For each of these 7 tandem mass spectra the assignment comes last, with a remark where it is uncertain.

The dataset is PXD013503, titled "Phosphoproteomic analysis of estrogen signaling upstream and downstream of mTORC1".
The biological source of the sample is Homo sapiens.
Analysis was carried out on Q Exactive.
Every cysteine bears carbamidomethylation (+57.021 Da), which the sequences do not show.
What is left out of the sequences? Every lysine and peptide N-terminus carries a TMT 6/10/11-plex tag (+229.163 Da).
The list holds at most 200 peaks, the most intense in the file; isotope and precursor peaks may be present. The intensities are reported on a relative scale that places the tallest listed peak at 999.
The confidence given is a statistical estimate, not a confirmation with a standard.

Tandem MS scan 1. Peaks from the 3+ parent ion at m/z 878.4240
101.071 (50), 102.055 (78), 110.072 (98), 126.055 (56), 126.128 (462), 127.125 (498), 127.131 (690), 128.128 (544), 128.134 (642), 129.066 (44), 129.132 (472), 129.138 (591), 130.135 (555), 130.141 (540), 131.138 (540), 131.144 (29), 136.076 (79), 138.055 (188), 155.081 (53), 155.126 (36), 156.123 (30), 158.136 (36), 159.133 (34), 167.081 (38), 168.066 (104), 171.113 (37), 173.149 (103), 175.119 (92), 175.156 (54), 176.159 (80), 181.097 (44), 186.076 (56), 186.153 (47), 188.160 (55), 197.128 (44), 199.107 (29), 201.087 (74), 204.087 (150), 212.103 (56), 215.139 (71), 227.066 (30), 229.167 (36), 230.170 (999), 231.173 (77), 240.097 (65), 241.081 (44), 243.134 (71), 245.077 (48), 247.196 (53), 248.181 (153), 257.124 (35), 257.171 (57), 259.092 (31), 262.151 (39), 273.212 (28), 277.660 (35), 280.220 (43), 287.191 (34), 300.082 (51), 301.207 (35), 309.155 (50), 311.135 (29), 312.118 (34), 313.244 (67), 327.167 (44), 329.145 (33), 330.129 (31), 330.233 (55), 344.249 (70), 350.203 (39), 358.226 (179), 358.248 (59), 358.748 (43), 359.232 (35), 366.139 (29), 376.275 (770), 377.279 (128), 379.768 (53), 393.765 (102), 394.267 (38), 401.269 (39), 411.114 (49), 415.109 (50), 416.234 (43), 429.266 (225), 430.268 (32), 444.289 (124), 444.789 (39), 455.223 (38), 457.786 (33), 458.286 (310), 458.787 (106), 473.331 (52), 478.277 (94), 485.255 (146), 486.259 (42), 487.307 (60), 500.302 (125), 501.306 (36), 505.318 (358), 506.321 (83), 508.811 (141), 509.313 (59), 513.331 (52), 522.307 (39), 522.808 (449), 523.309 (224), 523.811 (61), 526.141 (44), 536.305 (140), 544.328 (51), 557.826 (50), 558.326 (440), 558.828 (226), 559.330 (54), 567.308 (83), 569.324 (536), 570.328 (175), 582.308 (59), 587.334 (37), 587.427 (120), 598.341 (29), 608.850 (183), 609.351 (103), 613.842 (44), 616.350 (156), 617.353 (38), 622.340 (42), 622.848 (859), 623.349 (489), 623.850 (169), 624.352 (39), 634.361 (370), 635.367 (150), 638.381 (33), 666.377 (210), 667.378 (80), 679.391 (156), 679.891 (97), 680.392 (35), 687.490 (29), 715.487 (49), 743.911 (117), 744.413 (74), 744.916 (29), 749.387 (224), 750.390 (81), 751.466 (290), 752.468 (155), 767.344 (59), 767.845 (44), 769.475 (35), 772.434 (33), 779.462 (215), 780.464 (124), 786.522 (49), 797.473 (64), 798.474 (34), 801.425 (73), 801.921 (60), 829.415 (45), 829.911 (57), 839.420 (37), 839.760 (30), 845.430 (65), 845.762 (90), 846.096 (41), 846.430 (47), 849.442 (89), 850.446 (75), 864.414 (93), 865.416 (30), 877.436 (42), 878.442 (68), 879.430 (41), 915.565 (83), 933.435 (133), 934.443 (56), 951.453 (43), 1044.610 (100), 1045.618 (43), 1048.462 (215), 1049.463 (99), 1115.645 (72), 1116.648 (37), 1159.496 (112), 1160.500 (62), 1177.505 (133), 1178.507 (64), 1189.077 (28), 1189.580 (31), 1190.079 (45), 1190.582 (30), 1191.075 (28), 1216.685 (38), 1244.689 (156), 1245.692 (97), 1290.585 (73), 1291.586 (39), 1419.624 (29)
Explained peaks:
* 376.275 = y1+
* 505.318 = y2+
* 634.361 = y3+
* 749.387 = y4+
* 864.414 = y5+
* 587.427 = b1+
* 715.487 = b3+
* 358.248 = b3++
* 786.522 = b4+
* 393.765 = b4++
* 915.565 = b5+
* 458.286 = b5++
* 1044.610 = b6+
* 522.808 = b6++
* 1115.645 = b7+
* 558.326 = b7++
* 1244.689 = b8+
* 622.848 = b8++
* 679.391 = b9++
* 743.911 = b10++
* 801.425 = b11++
* 487.307 = y2-H2O+
* 616.350 = y3-H2O+
* 933.435 = y6-H3PO4+
* 1048.462 = y7-H3PO4+
* 1177.505 = y8-H3PO4+
* 1290.585 = y9-H3PO4+
* 1419.624 = y10-H3PO4+
* 613.842 = b8-H2O++
* 687.490 = a3+
* 1216.685 = a8+
* 845.430 = precursor-H3PO4+++
* 101.071 = internal GA-CO
* 129.066 = internal GA
* 201.087 = internal AE
* 215.139 = internal EL-CO
* 227.066 = internal ED-H2O
* 241.081 = internal EE-H2O
* 243.134 = internal EL
* 245.077 = internal ED
* 259.092 = internal EE
* 312.118 = internal AEE-H2O
* 329.145 = internal GAAE
* 330.129 = internal AEE
* 102.055 = imm(E)
* 230.170 = intact tag
* 126.128 = reporter ion
* 127.125 = reporter ion
* 127.131 = reporter ion
* 128.128 = reporter ion
* 128.134 = reporter ion
* 129.132 = reporter ion
* 129.138 = reporter ion
* 130.135 = reporter ion
* 130.141 = reporter ion
* 131.138 = reporter ion
* 131.144 = reporter ion
* 231.173 = intact tag 13C
* 358.748 = b3++ 13C
* 377.279 = y1+ 13C
* 394.267 = b4++ 13C
* 458.787 = b5++ 13C
* 506.321 = y2+ 13C
* 523.309 = b6++ 13C
* 523.811 = b6++ 13C2
* 558.828 = b7++ 13C
* 559.330 = b7++ 13C2
* 617.353 = y3-H2O+ 13C
* 623.349 = b8++ 13C
* 623.850 = b8++ 13C2
* 624.352 = b8++ 13C3
* 635.367 = y3+ 13C
* 679.891 = b9++ 13C
* 680.392 = b9++ 13C2
* 744.413 = b10++ 13C
* 744.916 = b10++ 13C2
* 750.390 = y4+ 13C
* 801.921 = b11++ 13C
* 845.762 = precursor-H3PO4+++ 13C
* 846.096 = precursor-H3PO4+++ 13C2
* 846.430 = precursor-H3PO4+++ 13C3
* 865.416 = y5+ 13C
* 934.443 = y6-H3PO4+ 13C
* 1045.618 = b6+ 13C
* 1049.463 = y7-H3PO4+ 13C
* 1116.648 = b7+ 13C
* 1178.507 = y8-H3PO4+ 13C
* 1245.692 = b8+ 13C
* 1291.586 = y9-H3PO4+ 13C
Candidate sequences:
  KGAAEEAELEDS(ph)DDEEK with an M+1 precursor | 0.99
Theoretical neutral mass: 2631.2409 Da
Protein: Tuftelin-interacting protein 11 (TFIP11, Q9UBB9)
Location: 87-103
Observed mass: 2632.250 Da (M+1 peak)

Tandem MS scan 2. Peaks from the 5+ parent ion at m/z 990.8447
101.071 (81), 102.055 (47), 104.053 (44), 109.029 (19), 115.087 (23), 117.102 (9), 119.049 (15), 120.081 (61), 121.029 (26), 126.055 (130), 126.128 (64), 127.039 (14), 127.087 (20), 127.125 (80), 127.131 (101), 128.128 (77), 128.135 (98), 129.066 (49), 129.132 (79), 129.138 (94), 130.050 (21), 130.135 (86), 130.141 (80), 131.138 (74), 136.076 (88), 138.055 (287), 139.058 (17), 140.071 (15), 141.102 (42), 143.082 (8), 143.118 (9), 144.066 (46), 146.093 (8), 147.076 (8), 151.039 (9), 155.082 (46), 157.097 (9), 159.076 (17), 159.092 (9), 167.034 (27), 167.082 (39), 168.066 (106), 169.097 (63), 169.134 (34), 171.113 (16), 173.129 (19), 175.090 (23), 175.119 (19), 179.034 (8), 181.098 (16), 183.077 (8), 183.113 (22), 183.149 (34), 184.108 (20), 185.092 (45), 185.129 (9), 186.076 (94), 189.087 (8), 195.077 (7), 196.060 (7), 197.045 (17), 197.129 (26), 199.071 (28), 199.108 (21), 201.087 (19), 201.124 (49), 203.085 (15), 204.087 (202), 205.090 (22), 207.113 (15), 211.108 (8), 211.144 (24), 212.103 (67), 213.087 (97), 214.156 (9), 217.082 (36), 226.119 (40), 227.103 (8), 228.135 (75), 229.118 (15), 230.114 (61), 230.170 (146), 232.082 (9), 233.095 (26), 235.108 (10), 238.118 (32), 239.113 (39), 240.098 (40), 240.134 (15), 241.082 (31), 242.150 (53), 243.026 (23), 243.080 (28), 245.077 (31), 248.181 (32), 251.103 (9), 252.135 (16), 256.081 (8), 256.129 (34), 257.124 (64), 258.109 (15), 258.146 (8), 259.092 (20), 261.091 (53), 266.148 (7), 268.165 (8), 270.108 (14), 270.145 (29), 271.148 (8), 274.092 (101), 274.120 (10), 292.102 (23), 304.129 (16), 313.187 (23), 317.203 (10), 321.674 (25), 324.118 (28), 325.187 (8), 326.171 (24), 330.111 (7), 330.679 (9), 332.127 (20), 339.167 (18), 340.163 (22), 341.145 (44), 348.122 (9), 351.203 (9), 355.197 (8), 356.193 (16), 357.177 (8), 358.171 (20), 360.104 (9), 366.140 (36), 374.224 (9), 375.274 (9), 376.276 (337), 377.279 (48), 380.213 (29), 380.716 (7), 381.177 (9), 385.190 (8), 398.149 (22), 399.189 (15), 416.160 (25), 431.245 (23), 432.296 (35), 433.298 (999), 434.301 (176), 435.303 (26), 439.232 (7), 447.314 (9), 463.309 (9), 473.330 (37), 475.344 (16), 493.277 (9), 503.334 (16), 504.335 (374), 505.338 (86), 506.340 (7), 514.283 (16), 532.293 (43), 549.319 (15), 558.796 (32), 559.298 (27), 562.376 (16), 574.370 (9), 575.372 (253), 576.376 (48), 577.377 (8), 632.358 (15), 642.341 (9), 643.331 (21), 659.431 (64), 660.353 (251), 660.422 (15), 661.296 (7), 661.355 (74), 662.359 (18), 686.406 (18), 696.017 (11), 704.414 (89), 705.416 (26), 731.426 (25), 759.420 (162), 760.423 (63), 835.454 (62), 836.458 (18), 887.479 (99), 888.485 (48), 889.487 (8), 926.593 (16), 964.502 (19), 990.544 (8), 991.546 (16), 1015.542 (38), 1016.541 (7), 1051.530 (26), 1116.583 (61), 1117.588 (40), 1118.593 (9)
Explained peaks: no ion series assigned
Candidate sequences: unassigned
Observed mass: 4949.187 Da

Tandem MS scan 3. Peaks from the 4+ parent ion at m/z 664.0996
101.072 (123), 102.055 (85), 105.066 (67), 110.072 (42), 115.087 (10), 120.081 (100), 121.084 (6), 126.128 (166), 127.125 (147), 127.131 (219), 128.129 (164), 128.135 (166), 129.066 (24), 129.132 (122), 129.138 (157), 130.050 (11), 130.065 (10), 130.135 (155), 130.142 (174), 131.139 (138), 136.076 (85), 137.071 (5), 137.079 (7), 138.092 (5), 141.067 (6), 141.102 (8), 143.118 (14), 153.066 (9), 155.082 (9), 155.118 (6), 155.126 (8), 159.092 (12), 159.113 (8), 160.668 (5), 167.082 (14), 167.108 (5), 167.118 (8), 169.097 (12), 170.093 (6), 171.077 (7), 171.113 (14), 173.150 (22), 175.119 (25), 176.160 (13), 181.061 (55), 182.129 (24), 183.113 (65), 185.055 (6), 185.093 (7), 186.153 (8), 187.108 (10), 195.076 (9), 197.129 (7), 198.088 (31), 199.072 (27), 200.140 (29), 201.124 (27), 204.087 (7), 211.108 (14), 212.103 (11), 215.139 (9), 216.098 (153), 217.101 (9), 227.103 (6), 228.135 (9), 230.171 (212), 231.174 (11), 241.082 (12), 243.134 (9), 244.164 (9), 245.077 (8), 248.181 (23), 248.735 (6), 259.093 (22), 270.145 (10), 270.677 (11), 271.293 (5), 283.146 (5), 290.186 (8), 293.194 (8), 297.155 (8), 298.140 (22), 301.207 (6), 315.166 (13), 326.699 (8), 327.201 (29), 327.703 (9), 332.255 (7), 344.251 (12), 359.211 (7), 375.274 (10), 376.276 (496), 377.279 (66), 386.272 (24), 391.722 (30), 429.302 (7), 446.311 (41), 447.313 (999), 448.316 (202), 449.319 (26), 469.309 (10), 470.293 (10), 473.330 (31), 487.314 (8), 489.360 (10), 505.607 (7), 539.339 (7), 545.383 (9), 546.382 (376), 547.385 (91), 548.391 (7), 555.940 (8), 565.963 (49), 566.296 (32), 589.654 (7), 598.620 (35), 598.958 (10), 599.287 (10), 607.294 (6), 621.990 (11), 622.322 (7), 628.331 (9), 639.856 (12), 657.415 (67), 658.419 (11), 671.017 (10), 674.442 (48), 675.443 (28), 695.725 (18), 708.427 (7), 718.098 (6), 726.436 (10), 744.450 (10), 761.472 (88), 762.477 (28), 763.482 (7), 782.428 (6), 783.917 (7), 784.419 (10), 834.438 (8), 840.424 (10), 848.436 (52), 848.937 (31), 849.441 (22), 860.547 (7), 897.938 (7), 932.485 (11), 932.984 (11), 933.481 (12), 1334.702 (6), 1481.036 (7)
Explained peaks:
* 376.276 = y1+
* 447.313 = y2+
* 546.382 = y3+
* 674.442 = y4+
* 761.472 = y5+
* 860.547 = y6+
* 386.272 = b1+
* 598.620 = b12+++
* 429.302 = y2-H2O+
* 657.415 = y4-NH3+
* 744.450 = y5-NH3+
* 469.309 = b2-H3PO4+
* 327.201 = b4-H3PO4++
* 391.722 = b5-H3PO4++
* 783.917 = b11-H3PO4++
* 848.436 = b12-H3PO4++
* 143.118 = internal VA-CO
* 159.113 = internal VS-CO
* 167.082 = internal PS-H2O
* 169.097 = internal VS-H2O
* 171.113 = internal VA
* 185.093 = internal PS
* 187.108 = internal VS
* 198.088 = internal SQ-H2O
* 200.140 = internal QV-CO
* 215.139 = internal LE-CO
* 216.098 = internal SQ
* 228.135 = internal QV
* 241.082 = internal EE-H2O
* 243.134 = internal LE
* 259.093 = internal EE
* 297.155 = internal VSQ-H2O
* 315.166 = internal VSQ
* 101.072 = imm(Q)
* 102.055 = imm(E)
* 159.092 = imm(W)
* 230.171 = intact tag
* 126.128 = reporter ion
* 127.125 = reporter ion
* 127.131 = reporter ion
* 128.129 = reporter ion
* 128.135 = reporter ion
* 129.132 = reporter ion
* 129.138 = reporter ion
* 130.135 = reporter ion
* 130.142 = reporter ion
* 131.139 = reporter ion
* 217.101 = internal SQ 13C
* 231.174 = intact tag 13C
* 327.703 = b4-H3PO4++ 13C
* 377.279 = y1+ 13C
* 448.316 = y2+ 13C
* 449.319 = y2+ 13C2
* 547.385 = y3+ 13C
* 548.391 = y3+ 13C2
* 598.958 = b12+++ 13C
* 599.287 = b12+++ 13C2
* 658.419 = y4-NH3+ 13C
* 675.443 = y4+ 13C
* 762.477 = y5+ 13C
* 763.482 = y5+ 13C2
* 784.419 = b11-H3PO4++ 13C
* 848.937 = b12-H3PO4++ 13C
* 849.441 = b12-H3PO4++ 13C2
Candidate sequences:
  RT(ph)PSEAERWLEEVSQVAK | 0.65
  RTPS(ph)EAERWLEEVSQVAK | 0.35
Positional isomers that this scan does not fully resolve.
Protein: Numb-like protein (NUMBL, Q9Y6R0)
Location: 408-425
Observed mass: 2652.369 Da

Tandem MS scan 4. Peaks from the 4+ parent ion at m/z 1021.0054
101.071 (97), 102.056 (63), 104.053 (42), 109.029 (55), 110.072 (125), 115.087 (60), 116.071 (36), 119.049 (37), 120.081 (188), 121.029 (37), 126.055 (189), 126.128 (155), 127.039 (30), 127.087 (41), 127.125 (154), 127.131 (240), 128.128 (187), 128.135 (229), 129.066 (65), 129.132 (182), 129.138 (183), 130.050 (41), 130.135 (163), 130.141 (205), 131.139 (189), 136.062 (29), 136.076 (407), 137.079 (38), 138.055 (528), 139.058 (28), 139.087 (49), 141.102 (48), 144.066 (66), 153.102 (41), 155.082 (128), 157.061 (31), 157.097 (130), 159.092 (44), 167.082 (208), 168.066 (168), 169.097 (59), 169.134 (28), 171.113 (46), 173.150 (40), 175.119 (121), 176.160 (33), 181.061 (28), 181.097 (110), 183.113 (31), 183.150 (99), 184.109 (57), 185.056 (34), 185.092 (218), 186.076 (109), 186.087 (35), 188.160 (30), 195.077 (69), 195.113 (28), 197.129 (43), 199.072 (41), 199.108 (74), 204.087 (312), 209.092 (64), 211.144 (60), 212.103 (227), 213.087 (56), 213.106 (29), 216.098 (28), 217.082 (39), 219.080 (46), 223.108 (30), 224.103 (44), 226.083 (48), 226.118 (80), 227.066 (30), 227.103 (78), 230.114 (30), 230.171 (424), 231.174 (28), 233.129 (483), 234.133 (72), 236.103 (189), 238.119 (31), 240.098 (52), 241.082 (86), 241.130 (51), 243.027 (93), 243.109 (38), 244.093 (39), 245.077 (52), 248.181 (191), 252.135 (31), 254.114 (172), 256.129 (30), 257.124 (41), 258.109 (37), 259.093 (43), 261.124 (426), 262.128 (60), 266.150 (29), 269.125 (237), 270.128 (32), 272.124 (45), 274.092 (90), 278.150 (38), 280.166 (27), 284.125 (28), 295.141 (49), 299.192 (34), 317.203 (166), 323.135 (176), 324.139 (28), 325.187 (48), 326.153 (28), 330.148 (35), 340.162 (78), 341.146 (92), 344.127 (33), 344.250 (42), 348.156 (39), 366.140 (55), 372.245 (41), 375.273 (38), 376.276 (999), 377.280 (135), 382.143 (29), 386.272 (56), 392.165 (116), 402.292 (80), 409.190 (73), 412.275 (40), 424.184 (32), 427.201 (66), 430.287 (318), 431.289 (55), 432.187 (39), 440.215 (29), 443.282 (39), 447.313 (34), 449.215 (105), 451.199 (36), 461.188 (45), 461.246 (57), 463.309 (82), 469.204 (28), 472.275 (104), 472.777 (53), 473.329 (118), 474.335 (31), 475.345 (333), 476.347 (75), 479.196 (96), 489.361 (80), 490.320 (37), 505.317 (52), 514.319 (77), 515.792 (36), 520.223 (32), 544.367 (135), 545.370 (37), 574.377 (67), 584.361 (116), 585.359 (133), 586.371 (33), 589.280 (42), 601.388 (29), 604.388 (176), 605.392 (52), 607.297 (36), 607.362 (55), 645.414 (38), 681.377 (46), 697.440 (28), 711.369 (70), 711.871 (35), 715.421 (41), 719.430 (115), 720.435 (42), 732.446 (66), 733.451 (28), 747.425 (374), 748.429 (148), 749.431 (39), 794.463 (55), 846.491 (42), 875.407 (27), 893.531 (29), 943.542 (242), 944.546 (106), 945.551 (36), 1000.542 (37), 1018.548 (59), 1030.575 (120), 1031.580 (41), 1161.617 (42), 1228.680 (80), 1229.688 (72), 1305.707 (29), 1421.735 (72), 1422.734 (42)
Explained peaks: no ion series assigned
Candidate sequences: unidentified
Observed mass: 4079.992 Da

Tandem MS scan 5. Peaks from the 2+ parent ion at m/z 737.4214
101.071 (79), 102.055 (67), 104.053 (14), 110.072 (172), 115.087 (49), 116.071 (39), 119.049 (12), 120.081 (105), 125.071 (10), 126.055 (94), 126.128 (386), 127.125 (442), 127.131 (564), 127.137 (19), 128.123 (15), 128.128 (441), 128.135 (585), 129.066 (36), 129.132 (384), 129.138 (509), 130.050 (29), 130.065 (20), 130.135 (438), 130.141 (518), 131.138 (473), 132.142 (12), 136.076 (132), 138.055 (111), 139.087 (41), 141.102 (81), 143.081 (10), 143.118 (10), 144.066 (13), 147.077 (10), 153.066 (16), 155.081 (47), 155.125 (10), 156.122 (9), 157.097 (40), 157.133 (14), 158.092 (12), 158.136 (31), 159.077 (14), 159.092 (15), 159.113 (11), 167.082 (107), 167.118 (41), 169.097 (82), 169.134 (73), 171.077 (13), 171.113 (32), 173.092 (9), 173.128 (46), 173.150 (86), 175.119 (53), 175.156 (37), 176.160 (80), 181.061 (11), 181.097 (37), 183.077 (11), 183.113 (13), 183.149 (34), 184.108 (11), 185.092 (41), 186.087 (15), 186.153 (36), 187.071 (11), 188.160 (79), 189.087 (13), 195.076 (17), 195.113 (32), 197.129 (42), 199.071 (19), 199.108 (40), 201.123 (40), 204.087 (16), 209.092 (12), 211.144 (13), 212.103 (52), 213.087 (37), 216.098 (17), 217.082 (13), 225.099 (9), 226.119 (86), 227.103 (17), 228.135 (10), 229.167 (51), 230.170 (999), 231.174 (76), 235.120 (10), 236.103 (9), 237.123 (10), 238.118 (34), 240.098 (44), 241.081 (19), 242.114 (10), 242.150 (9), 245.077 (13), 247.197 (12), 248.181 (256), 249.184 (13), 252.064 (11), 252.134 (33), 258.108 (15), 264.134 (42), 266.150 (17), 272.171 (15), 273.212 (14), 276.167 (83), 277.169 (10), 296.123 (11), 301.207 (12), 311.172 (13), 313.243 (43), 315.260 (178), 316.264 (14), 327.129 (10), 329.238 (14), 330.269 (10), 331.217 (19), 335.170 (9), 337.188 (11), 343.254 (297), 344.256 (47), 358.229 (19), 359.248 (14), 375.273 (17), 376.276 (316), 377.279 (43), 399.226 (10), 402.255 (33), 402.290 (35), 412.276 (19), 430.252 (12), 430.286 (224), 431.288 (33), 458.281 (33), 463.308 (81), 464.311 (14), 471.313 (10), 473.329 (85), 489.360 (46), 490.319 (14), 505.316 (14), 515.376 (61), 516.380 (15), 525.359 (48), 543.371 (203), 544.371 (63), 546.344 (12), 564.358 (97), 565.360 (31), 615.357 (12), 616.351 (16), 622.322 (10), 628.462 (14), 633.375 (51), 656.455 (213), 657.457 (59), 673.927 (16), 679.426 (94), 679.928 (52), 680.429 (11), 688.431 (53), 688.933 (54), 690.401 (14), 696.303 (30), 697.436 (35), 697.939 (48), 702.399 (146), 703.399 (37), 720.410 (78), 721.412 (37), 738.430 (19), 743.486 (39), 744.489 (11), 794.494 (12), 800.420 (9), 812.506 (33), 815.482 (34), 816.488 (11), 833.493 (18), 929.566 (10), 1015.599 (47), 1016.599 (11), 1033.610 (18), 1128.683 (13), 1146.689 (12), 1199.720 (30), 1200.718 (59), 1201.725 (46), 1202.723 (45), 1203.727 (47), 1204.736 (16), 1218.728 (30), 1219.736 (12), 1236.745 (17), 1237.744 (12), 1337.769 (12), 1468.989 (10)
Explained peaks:
* 376.276 = y1+
* 463.308 = y2+
* 564.358 = y3+
* 343.254 = b1+
* 430.286 = b2+
* 543.371 = b3+
* 656.455 = b4+
* 743.486 = b5+
* 359.248 = y1-NH3+
* 546.344 = y3-H2O+
* 633.375 = y4-H3PO4+
* 720.410 = y5-H3PO4+
* 833.493 = y6-H3PO4+
* 1033.610 = y8-H3PO4+
* 412.276 = b2-H2O+
* 525.359 = b3-H2O+
* 812.506 = b6-H3PO4+
* 315.260 = a1+
* 402.290 = a2+
* 515.376 = a3+
* 628.462 = a4+
* 688.431 = precursor-H3PO4++
* 230.170 = intact tag
* 126.128 = reporter ion
* 127.125 = reporter ion
* 127.131 = reporter ion
* 127.137 = reporter ion
* 128.123 = reporter ion
* 128.128 = reporter ion
* 128.135 = reporter ion
* 129.132 = reporter ion
* 129.138 = reporter ion
* 130.135 = reporter ion
* 130.141 = reporter ion
* 131.138 = reporter ion
* 132.142 = reporter ion 13C
* 231.174 = intact tag 13C
* 316.264 = a1+ 13C
* 344.256 = b1+ 13C
* 377.279 = y1+ 13C
* 431.288 = b2+ 13C
* 464.311 = y2+ 13C
* 516.380 = a3+ 13C
* 544.371 = b3+ 13C
* 565.360 = y3+ 13C
* 657.457 = b4+ 13C
* 688.933 = precursor-H3PO4++ 13C
* 721.412 = y5-H3PO4+ 13C
* 744.489 = b5+ 13C
Candidate sequences:
  LSLLSS(ph)TSK | 0.95
Theoretical neutral mass: 1472.8257 Da
Mass error: +1.7 ppm
Observed mass: 1472.828 Da

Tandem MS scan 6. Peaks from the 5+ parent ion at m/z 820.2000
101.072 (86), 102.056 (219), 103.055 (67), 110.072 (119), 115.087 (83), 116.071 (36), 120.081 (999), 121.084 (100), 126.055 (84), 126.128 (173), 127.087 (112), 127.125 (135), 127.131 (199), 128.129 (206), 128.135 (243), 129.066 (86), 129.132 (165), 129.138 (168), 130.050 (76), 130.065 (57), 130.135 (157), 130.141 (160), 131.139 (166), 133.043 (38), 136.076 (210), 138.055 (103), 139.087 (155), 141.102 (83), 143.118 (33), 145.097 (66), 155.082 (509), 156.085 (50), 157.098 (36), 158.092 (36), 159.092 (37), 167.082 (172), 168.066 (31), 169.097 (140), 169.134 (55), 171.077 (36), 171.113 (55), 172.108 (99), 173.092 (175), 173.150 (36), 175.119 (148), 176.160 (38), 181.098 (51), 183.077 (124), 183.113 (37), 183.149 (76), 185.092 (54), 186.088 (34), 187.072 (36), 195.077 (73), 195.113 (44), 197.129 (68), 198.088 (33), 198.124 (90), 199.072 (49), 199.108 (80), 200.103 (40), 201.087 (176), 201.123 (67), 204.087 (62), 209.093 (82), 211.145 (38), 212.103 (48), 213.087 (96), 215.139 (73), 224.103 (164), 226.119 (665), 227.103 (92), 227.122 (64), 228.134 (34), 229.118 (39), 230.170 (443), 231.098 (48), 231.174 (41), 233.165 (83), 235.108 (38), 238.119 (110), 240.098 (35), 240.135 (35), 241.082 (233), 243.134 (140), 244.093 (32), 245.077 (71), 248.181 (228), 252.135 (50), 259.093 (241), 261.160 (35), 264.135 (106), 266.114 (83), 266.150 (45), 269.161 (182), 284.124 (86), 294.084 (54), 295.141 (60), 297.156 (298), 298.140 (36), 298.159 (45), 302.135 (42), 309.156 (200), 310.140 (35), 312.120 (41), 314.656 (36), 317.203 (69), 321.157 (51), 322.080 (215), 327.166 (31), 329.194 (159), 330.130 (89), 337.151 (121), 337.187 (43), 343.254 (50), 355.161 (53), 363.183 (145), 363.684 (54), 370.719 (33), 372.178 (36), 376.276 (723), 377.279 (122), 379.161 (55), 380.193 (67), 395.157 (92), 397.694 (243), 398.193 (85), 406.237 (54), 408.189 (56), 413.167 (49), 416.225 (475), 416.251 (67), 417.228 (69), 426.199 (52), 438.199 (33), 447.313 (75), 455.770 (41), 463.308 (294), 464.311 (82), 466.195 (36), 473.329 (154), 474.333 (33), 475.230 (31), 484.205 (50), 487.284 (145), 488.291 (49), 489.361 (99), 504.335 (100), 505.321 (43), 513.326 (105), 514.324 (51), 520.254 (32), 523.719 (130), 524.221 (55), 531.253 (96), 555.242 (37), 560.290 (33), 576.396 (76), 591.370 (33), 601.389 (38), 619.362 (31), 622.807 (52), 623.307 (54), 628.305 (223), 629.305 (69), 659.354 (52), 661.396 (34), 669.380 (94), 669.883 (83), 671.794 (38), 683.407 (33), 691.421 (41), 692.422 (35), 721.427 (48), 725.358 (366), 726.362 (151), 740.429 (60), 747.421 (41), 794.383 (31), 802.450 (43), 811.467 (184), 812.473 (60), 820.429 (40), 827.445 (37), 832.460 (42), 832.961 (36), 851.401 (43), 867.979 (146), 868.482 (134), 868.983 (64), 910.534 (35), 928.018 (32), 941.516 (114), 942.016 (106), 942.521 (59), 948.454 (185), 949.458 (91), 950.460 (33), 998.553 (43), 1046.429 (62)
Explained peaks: no ion series assigned
Candidate sequences: no confident match
Observed mass: 4095.964 Da

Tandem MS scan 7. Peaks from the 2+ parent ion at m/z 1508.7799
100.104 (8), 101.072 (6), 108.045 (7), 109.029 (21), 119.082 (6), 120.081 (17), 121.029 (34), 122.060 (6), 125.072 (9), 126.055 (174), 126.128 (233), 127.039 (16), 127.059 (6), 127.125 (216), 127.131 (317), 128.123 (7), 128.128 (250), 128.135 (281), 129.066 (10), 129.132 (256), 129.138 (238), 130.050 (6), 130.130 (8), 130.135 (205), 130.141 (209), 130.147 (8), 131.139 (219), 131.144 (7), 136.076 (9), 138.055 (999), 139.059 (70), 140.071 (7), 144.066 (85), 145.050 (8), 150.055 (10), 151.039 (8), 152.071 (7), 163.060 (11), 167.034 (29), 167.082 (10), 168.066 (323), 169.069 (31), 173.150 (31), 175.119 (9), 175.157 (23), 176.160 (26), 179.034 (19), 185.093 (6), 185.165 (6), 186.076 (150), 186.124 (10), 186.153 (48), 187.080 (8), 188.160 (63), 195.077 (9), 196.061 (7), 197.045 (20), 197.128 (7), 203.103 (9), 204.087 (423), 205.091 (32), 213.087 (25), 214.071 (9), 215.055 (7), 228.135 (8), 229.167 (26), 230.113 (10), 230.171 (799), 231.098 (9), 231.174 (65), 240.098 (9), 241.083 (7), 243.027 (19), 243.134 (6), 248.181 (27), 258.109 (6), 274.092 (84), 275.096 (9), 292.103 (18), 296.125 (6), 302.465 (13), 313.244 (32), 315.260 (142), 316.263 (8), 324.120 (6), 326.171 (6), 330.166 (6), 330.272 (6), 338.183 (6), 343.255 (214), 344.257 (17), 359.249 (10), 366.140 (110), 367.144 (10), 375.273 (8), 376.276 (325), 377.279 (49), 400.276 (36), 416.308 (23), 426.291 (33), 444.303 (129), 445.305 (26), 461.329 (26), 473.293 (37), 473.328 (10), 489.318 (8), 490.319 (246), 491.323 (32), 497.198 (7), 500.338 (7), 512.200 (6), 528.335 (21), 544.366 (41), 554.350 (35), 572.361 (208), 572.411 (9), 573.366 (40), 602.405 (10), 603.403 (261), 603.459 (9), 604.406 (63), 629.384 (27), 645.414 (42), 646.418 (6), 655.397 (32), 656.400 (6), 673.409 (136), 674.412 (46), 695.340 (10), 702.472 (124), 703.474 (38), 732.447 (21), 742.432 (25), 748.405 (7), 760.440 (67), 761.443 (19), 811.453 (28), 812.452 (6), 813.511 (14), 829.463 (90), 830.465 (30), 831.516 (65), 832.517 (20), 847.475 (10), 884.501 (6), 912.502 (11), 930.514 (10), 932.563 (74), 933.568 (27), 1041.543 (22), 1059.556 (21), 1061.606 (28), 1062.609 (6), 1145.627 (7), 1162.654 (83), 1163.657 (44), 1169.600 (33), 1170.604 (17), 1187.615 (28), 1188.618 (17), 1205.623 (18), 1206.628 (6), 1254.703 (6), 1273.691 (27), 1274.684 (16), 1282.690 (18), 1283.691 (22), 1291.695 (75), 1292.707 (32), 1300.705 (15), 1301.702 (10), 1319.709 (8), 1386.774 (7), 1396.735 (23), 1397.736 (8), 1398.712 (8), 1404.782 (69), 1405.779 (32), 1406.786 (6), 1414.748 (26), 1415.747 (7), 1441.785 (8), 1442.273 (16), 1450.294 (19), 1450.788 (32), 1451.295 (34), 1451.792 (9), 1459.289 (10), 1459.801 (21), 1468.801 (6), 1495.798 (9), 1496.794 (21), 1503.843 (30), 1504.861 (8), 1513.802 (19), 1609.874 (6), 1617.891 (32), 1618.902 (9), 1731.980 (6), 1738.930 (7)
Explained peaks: no ion series assigned
Candidate sequences: no reliable match
Observed mass: 3015.545 Da